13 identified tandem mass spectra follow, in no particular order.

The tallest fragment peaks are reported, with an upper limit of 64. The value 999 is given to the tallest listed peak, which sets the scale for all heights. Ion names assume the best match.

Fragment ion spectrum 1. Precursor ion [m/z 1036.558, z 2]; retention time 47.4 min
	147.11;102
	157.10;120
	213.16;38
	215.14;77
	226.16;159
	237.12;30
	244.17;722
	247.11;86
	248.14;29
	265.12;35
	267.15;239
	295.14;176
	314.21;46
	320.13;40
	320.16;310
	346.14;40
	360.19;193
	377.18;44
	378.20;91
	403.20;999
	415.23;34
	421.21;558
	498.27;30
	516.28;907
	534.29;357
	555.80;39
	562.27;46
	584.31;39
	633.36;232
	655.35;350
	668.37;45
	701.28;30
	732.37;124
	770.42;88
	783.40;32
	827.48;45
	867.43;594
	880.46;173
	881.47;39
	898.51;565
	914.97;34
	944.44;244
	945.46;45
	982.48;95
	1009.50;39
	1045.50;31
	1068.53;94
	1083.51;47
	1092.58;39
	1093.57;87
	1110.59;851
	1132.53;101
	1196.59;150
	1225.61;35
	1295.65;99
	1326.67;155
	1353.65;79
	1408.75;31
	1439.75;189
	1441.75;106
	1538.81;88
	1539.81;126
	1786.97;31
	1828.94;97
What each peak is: 147.11 is y1 +K, 244.17 is y2 +P, 827.48 is y7, 898.51 is y8 +A, 1110.59 is y10 +PD, 555.80 is y10^2+, 1225.61 is y11 +D, 1326.67 is y12 +T, 1439.75 is y13 +L, 1538.81 is y14 +V, 157.10 is b1 +[+43.0058]-L, 320.16 is b2 +Y, 421.21 is b3 +T, 534.29 is b4 +L, 633.36 is b5 +V, 1828.94 is b16, 914.97 is b16^2+, 226.16 is y2-H2O, 498.27 is y9-H2O^2+, 1092.58 is y10-H2O, 1093.57 is y10-NH3, 403.20 is b3-H2O, 516.28 is b4-H2O, 213.16 is internal-LV, 215.14 is internal-TL, 237.12 is internal-YT-CO, 247.11 is internal-YT-H2O, 265.12 is internal-YT, 314.21 is internal-TLV, 360.19 is internal-YTL-H2O, 378.20 is internal-YTL, 584.31 is internal-PSRKD, 1539.81 is y14 13C
Hits:
1. [+43.0058]-LYTLVLTDPDAPSRKDPK, probability 99%
Observed mass: 2071.101 Da

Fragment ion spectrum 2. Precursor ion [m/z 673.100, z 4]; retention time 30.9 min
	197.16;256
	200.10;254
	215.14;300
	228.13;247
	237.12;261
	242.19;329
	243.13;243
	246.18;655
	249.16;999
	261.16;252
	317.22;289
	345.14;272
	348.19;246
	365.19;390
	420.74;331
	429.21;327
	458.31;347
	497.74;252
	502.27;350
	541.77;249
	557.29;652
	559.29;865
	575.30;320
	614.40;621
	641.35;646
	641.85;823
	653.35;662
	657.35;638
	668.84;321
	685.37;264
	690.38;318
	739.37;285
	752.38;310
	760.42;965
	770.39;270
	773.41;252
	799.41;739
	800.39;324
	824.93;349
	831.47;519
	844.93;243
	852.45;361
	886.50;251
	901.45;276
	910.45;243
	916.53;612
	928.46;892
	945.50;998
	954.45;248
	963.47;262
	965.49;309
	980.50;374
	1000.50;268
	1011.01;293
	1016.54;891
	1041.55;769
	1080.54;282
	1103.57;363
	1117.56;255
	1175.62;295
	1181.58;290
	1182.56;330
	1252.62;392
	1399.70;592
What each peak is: 246.18 is y2 +VK, 317.22 is y3 +A, 575.30 is y5 +EE, 760.42 is y7 +GK, 945.50 is y9 +GQ, 1016.54 is y10 +A, 1103.57 is y11 +S, 242.19 is b2 +KL, 557.29 is b5 +EGE, 928.46 is b8 +LEE, 1041.55 is b9 +L, 901.45 is b17^2+, 653.35 is b6-NH3, 910.45 is b8-H2O, 668.84 is prec-NH3^4+
Hits:
1. KLEGELEELKAQM[+15.9949]ASAGQGKEEAVK, probability 99%
Observed mass: 2688.371 Da

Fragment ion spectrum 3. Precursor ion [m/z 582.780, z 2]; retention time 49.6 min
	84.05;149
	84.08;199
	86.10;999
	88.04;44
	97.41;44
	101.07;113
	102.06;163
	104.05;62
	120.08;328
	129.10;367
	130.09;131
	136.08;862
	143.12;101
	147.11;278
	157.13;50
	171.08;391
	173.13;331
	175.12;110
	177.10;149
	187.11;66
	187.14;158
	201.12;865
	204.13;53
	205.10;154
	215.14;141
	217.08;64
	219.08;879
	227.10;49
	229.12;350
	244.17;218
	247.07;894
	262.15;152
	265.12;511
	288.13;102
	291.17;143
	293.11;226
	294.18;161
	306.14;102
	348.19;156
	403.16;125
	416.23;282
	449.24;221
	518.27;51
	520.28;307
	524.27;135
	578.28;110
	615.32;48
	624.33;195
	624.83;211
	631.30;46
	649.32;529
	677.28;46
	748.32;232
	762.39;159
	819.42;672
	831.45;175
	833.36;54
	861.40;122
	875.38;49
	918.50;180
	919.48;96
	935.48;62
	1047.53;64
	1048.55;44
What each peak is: 147.11 is y1 +K, 204.13 is y2 +G, 291.17 is y3 +S, 348.19 is y4 +G, 449.24 is y5 +T, 578.28 is y6 +Q[+0.9840], 649.32 is y7 +A, 819.42 is y9 +GI, 918.50 is y10 +V, 247.07 is b2 +DM, 403.16 is b4 +VG, 129.10 is y1-H2O, 130.09 is y1-NH3, 187.11 is y2-NH3, 631.30 is y7-H2O, 88.04 is a1, 219.08 is a2, 84.08 is immonium K-NH3, 86.10 is immonium L/I, 104.05 is immonium M
Hits:
1. DMVGIAQ[+0.9840]TGSGK, probability 99%
Observed mass: 1163.545 Da

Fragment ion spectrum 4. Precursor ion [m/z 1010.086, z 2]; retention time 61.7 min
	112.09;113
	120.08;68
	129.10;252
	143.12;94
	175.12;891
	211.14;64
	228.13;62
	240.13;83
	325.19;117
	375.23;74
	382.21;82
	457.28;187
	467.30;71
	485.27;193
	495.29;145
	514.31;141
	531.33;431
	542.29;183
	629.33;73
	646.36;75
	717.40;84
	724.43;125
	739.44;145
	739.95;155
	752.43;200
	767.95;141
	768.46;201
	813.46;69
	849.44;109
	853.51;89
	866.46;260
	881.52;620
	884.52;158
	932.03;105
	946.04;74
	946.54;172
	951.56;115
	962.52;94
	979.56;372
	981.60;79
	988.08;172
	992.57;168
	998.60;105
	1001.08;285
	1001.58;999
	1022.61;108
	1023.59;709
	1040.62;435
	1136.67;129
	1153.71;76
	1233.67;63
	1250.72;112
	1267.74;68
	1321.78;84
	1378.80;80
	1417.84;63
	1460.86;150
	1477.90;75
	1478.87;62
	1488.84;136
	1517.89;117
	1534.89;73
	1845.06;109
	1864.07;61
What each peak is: 175.12 is y1 +R, 531.33 is y4 +VTR, 646.36 is y5 +D, 717.40 is y6 +A, 1040.62 is y9 +PLL, 1153.71 is y10 +I, 1267.74 is y11 +N, 1477.90 is y13 +PL, 739.44 is y13^2+, 1534.89 is y14 +G, 767.95 is y14^2+, 881.52 is y17^2+ +GGL, 946.04 is y18^2+ +E, 485.27 is b5, 542.29 is b6 +G, 752.43 is b8 +PL, 866.46 is b9 +N, 979.56 is b10 +I, 1488.84 is b15, 1845.06 is b18 +VTR, 514.31 is y4-NH3, 629.33 is y5-NH3, 813.46 is y7-NH3, 1022.61 is y9-H2O, 1023.59 is y9-NH3, 1136.67 is y10-NH3, 1250.72 is y11-NH3, 1460.86 is y13-NH3, 1517.89 is y14-NH3, 240.13 is b2-H2O, 849.44 is b9-NH3, 962.52 is b10-NH3, 457.28 is a5, 724.43 is a8, 951.56 is a10, 1001.08 is prec-H2O^2+, 1001.58 is prec-NH3^2+, 211.14 is internal-PL, 228.13 is internal-LN, 325.19 is internal-PLN, 382.21 is internal-GPLN, 112.09 is immonium R-NH3, 739.95 is y13^2+ 13C, 768.46 is y14^2+ 13C
Hits:
1. KEGGLGPLNIPLLADVTRR, probability 99%
Observed mass: 2018.157 Da

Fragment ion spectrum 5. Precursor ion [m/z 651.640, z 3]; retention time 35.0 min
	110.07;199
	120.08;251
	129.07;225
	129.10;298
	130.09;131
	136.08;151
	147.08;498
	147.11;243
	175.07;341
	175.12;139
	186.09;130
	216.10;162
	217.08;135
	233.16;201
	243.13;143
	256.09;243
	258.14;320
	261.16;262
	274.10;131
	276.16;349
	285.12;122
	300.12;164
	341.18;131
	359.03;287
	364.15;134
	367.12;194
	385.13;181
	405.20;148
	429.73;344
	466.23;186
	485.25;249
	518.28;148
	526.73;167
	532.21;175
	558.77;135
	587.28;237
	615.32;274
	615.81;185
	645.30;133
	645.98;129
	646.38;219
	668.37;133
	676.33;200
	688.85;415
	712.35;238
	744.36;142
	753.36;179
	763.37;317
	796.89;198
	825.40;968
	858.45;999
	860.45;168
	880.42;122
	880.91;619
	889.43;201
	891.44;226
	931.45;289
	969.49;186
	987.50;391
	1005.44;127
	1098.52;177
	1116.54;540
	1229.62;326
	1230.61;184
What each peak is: 147.11 is y1 +K, 276.16 is y2 +E, 405.20 is y3 +E, 518.28 is y4 +L, 646.38 is y5 +K, 858.45 is y7 +PD, 429.73 is y7^2+, 987.50 is y8 +E, 1116.54 is y9 +E, 558.77 is y9^2+, 1229.62 is y10 +L, 615.32 is y10^2+, 688.85 is y11^2+ +F, 753.36 is y12^2+ +E, 796.89 is y13^2+ +S, 825.40 is y14^2+ +G, 889.43 is y15^2+ +Q, 175.07 is b2 +SS, 129.10 is y1-H2O, 130.09 is y1-NH3, 258.14 is y2-H2O, 969.49 is y8-H2O, 485.25 is y8-H2O^2+, 1098.52 is y9-H2O, 744.36 is y12-H2O^2+, 880.42 is y15-H2O^2+, 880.91 is y15-NH3^2+, 285.12 is b3-H2O, 147.08 is a2, 645.30 is prec-H2O^3+, 186.09 is internal-QG, 216.10 is internal-SQ, 217.08 is internal-SE, 233.16 is internal-FL-CO, 243.13 is internal-LE, 256.09 is internal-GSE-H2O, 261.16 is internal-FL, 274.10 is internal-GSE, 341.18 is internal-PDK, 364.15 is internal-SEF, 712.35 is internal-PDKLEE, 120.08 is immonium F
Hits:
1. SSQGSEFLEEPDKLEEK at M+1, probability 90%
Observed mass: 1951.898 Da (M+1 peak)

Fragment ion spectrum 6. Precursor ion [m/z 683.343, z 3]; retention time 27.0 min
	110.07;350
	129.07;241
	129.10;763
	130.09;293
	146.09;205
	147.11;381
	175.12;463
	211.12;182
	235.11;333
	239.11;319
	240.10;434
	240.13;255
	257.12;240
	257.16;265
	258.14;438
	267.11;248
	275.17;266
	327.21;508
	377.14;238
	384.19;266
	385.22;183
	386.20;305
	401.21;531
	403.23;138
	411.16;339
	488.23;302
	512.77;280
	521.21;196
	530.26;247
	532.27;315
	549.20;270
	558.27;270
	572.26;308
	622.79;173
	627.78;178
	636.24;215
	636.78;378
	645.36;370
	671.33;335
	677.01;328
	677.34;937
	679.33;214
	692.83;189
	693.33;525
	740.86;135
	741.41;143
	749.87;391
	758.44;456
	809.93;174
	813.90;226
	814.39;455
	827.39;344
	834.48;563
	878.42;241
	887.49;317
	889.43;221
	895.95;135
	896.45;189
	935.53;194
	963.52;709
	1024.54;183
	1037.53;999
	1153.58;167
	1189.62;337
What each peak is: 147.11 is y1 +K, 275.17 is y2 +Q, 403.23 is y3 +Q, 532.27 is y4 +E, 645.36 is y5 +L, 758.44 is y6 +L, 887.49 is y7 +E, 1024.54 is y8 +H, 512.77 is y8^2+, 1153.58 is y9 +E, 809.93 is y13^2+, 895.95 is y15^2+ +GD, 257.12 is b2 +QQ, 129.10 is y1-H2O, 130.09 is y1-NH3, 257.16 is y2-H2O, 258.14 is y2-NH3, 385.22 is y3-H2O, 386.20 is y3-NH3, 239.11 is b2-H2O, 240.10 is b2-NH3, 411.16 is b4-H2O, 549.20 is b5-NH3, 636.24 is b6-NH3, 572.26 is b10-NH3^2+, 636.78 is b11-NH3^2+, 692.83 is b12-H2O^2+, 693.33 is b12-NH3^2+, 749.87 is b13-NH3^2+, 813.90 is b14-H2O^2+, 814.39 is b14-NH3^2+, 878.42 is b15-NH3^2+, 677.01 is prec-H2O^3+, 677.34 is prec-NH3^3+, 267.11 is internal-EH, 110.07 is immonium H, 896.45 is y15^2+ 13C
Hits:
1. QQGDHSLKEHELLEQQK at M+1, probability 90%
Observed mass: 2047.007 Da (M+1 peak)

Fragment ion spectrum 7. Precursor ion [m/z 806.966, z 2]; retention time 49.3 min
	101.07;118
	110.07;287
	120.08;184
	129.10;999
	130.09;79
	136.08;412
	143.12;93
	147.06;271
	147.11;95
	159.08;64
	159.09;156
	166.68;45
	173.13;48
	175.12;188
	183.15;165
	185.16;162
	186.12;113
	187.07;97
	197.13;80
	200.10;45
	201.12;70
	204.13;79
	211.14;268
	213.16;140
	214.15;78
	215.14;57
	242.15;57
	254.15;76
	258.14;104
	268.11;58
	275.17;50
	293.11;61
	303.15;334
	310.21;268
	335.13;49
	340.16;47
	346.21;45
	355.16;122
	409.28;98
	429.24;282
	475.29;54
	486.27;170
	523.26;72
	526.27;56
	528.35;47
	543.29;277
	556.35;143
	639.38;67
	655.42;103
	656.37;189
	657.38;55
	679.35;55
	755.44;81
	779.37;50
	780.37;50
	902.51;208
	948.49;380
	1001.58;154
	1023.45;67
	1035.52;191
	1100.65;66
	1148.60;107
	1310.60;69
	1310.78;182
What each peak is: 147.11 is y1 +K, 204.13 is y2 +G, 275.17 is y3 +A, 429.24 is y5 +PG, 486.27 is y6 +G, 543.29 is y7 +G, 656.37 is y8 +L, 755.44 is y9 +V, 902.51 is y10 +F, 1001.58 is y11 +V, 1100.65 is y12 +V, 1310.78 is y14 +PL, 303.15 is b2 +[+43.0058]-MK, 129.10 is y1-H2O, 130.09 is y1-NH3, 186.12 is y2-H2O, 258.14 is y3-NH3, 147.06 is a1, 310.21 is internal-PLV, 346.21 is internal-VVF, 409.28 is internal-PLVV, 556.35 is internal-PLVVF, 655.42 is internal-PLVVFV, 120.08 is immonium F
Hits:
1. [+43.0058]-MKPLVVFVLGGPGAGK, probability 99%
Observed mass: 1611.917 Da

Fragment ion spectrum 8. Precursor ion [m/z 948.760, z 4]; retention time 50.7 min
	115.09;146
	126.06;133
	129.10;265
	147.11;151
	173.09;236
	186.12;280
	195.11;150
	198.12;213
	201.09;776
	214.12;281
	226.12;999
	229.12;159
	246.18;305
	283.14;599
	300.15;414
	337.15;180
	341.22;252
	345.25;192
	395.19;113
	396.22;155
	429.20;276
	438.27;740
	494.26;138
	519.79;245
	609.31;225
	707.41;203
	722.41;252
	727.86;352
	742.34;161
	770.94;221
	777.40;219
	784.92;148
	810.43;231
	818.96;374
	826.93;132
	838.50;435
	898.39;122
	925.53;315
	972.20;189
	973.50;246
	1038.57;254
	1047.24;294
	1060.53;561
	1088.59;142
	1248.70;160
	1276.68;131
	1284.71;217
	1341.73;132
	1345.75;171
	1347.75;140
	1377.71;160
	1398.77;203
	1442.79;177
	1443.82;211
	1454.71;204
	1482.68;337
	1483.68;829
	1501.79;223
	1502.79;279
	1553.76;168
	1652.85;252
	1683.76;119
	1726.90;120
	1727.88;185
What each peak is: 147.11 is y1 +K, 341.22 is y3 +PP, 438.27 is y4 +P, 707.41 is y7 +PAT, 1038.57 is y10 +PPH, 519.79 is y10^2+, 1248.70 is y12 +PL, 1345.75 is y13 +P, 818.96 is y16^2+ +PPP, 201.09 is b2 +AE, 300.15 is b3 +V, 429.20 is b4 +E, 129.10 is y1-H2O, 173.09 is a2
Hits:
1. AEVEPQPQPEPTPVREEIKPPPPPLPPHPATPPPK at M+1, probability 85%
Observed mass: 3791.011 Da (M+1 peak)

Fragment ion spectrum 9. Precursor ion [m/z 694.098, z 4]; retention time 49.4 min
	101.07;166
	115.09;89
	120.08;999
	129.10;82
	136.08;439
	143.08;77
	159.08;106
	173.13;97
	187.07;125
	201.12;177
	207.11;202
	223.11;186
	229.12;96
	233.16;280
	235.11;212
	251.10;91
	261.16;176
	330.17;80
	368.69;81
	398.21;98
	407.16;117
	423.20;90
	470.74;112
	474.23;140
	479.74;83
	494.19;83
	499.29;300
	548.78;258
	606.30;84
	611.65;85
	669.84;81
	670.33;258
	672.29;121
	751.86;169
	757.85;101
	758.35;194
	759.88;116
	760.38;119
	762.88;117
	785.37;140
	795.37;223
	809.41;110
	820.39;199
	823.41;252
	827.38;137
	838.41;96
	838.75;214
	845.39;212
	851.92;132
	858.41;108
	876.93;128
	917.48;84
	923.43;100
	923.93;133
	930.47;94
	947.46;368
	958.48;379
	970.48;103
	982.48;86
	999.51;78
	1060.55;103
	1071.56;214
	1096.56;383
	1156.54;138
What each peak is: 261.16 is y2 +NK, 398.21 is y3 +H, 672.29 is y5 +NC[+57.0215], 785.37 is y6 +L, 999.51 is y8 +TL, 1096.56 is y9 +P, 548.78 is y9^2+, 606.30 is y10^2+ +D, 670.33 is y12^2+ +GA, 751.86 is y13^2+ +Y, 795.37 is y14^2+ +S, 851.92 is y15^2+ +L, 845.39 is b7, 423.20 is b7^2+, 958.48 is b8 +L, 479.74 is b8^2+, 1071.56 is b9 +L, 838.41 is b22^3+, 129.10 is y1-H2O, 982.48 is y8-NH3, 827.38 is b7-H2O, 470.74 is b8-H2O^2+, 407.16 is internal-YGAD, 136.08 is immonium Y, 838.75 is b22^3+ 13C
Hits:
1. NRVEVC[+57.0215]SLLLSYGADPTLLNC[+57.0215]HNK, probability 99%
Observed mass: 2772.363 Da

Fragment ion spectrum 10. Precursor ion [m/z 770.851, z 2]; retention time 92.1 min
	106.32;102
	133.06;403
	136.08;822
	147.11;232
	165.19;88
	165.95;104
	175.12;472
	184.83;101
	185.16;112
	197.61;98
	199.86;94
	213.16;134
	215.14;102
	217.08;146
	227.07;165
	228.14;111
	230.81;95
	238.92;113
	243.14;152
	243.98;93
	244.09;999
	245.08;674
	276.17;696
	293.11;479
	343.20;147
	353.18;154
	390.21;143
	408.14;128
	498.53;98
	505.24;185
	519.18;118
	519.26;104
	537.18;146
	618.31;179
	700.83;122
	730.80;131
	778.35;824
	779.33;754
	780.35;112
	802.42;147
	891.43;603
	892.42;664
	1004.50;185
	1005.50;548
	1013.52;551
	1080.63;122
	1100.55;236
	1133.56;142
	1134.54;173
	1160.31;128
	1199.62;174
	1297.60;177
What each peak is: 175.12 is y1 +R, 276.17 is y2 +T, 390.21 is y3 +N, 505.24 is y4 +D, 618.31 is y5 +L, 778.35 is y6 +C[+57.0215], 891.43 is y7 +L, 1133.56 is y9 +EL, 245.08 is b2 +DQ[+0.9840], 408.14 is b3 +Y, 537.18 is b4 +E, 227.07 is b2-H2O, 519.18 is b4-H2O, 217.08 is a2, 215.14 is internal-EL-CO, 243.14 is internal-EL, 293.11 is internal-Q[+0.9840]Y, 136.08 is immonium Y
Hits:
1. DQ[+0.9840]YELLC[+57.0215]LDNTR, probability 99%
Observed mass: 1539.687 Da

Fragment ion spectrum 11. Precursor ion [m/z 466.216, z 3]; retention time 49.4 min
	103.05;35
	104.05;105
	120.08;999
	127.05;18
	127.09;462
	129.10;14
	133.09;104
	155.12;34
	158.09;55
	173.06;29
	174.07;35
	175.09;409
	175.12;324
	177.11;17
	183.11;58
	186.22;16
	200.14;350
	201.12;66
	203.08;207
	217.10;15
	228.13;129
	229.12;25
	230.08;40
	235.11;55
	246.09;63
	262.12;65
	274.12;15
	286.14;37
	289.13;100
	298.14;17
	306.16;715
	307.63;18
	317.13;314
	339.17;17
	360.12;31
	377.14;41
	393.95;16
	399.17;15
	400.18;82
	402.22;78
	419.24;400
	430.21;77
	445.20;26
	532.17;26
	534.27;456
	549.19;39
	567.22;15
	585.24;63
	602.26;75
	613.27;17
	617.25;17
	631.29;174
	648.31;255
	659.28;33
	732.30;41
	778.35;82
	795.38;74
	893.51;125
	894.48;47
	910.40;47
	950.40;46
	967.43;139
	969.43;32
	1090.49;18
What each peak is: 175.12 is y1 +R, 306.16 is y2 +M, 419.24 is y3 +I, 534.27 is y4 +D, 648.31 is y5 +N, 795.38 is y6 +F, 910.40 is y7 +D, 967.43 is y8 +G, 203.08 is b2 +AM, 317.13 is b3 +N, 430.21 is b4 +L, 602.26 is b6 +GD, 158.09 is y1-NH3, 402.22 is y3-NH3, 631.29 is y5-NH3, 778.35 is y6-NH3, 950.40 is y8-NH3, 585.24 is b6-NH3, 732.30 is b7-NH3, 175.09 is a2, 289.13 is a3, 173.06 is internal-GD, 200.14 is internal-NL-CO, 201.12 is internal-DI-CO, 228.13 is internal-NL, 229.12 is internal-DI, 230.08 is internal-ND, 246.09 is internal-MN, 262.12 is internal-FN, 286.14 is internal-LGD, 377.14 is internal-DFN, 400.18 is internal-NLGD, 104.05 is immonium M, 120.08 is immonium F
Hits:
1. AMNLGDFNDIMR, probability 99%
Observed mass: 1395.626 Da

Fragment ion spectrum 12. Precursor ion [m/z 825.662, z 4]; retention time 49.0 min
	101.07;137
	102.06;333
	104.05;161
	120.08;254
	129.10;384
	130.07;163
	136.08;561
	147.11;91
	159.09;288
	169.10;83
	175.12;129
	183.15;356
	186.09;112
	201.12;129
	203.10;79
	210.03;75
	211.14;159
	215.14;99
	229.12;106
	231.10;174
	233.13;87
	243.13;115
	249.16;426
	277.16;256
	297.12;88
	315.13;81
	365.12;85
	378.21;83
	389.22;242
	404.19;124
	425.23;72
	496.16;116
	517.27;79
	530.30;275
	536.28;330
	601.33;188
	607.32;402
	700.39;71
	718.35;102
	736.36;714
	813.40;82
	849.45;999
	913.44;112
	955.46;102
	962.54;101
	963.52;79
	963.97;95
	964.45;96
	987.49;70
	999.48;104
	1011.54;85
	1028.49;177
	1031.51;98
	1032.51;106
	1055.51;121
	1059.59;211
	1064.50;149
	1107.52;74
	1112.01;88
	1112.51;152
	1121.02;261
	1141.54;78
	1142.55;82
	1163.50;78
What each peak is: 147.11 is y1 +K, 389.22 is y4 +GNA, 536.28 is y5 +F, 607.32 is y6 +A, 736.36 is y7 +E, 849.45 is y8 +L, 425.23 is y8^2+, 962.54 is y9 +L, 1059.59 is y10 +P, 530.30 is y10^2+, 277.16 is b2 +YL, 378.21 is b3 +T, 963.97 is b17^2+, 1028.49 is b18^2+ +E, 1121.02 is b20^2+ +AN, 129.10 is y1-H2O, 201.12 is y2-NH3, 718.35 is y7-H2O, 1112.01 is b20-H2O^2+, 1112.51 is b20-NH3^2+, 249.16 is a2, 183.15 is internal-PL-CO, 186.09 is internal-GQ, 203.10 is internal-TE-CO, 211.14 is internal-PL, 215.14 is internal-LT, 229.12 is internal-DI, 231.10 is internal-TE, 243.13 is internal-LE, 297.12 is internal-EAN-H2O, 315.13 is internal-EAN, 101.07 is immonium Q, 102.06 is immonium E, 120.08 is immonium F, 136.08 is immonium Y
Hits:
1. YLTESYGTGQDIDDRIVEANPLLEAFGNAK, probability 90%
Observed mass: 3298.619 Da

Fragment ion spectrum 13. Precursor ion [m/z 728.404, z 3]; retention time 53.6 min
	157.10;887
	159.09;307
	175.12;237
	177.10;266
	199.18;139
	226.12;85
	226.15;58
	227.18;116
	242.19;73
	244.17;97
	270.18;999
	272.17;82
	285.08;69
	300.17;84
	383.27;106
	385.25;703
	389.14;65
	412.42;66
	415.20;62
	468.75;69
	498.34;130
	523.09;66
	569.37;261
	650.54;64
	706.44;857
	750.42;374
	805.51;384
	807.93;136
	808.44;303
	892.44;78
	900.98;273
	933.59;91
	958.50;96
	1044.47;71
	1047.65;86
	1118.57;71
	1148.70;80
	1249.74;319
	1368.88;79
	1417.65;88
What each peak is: 175.12 is y1 +R, 385.25 is y3 +PL, 498.34 is y4 +I, 569.37 is y5 +A, 706.44 is y6 +H, 805.51 is y7 +V, 933.59 is y8 +K, 1047.65 is y9 +N, 1148.70 is y10 +T, 1249.74 is y11 +T, 750.42 is y13^2+ +SY, 900.98 is y15^2+ +WD, 157.10 is b1 +[+43.0058]-L, 270.18 is b2 +I, 383.27 is b3 +I, 1118.57 is b9-H2O, 242.19 is a2, 199.18 is internal-II-CO, 227.18 is internal-II, 272.17 is internal-IW-CO, 300.17 is internal-IW, 389.14 is internal-WDS, 415.20 is internal-IWD, 159.09 is immonium W
Hits:
1. [+43.0058]-LIIWDSYTTNKVHAIPLR, probability 99%
Observed mass: 2182.190 Da

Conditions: Derived from Homo sapiens. Proteins were subjected to digestion with trypsin. Fragmentation: HCD.